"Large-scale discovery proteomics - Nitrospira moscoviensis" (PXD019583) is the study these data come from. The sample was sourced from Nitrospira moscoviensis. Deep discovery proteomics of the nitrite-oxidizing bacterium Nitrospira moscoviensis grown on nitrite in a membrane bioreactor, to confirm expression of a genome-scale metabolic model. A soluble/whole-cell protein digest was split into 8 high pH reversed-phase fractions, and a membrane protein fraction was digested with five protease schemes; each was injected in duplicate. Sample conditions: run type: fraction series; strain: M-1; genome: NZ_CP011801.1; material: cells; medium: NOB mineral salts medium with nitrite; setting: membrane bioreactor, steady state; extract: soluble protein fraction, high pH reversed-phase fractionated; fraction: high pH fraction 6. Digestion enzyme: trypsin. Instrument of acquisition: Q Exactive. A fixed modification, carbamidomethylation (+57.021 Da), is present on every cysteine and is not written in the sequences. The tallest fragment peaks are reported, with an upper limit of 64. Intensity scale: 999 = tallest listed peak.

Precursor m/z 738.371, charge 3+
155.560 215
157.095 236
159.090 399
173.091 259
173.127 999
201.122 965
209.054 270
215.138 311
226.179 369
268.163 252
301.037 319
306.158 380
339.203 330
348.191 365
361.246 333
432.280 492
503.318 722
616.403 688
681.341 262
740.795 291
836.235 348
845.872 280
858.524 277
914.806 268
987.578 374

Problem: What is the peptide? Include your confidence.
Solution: TVFWFSEDDVEELLAATLK
Posterior probability: 0.99

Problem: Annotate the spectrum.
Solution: 173.127 [a2] | 201.122 [b2] | 503.318 [y5] | 616.403 [y6] | 432.280 [y4] | 159.090 [immonium W] | 987.578 [y9] | 348.191 [b3] | 361.246 [y3] | 215.138 [internal TL] | 858.524 [y8] | 681.341 [b5] | 173.091 [internal AT]

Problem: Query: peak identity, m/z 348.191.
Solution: Assignment for m/z 348.191: b3, i.e. the first 3 residues (TVF), charge 1+.

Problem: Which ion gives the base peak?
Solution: The m/z 173.127 peak is a2, meaning the first 2 residues (TV), charge 1+, minus CO.

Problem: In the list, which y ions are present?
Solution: y3, y4, y5, y6, y8 and y9.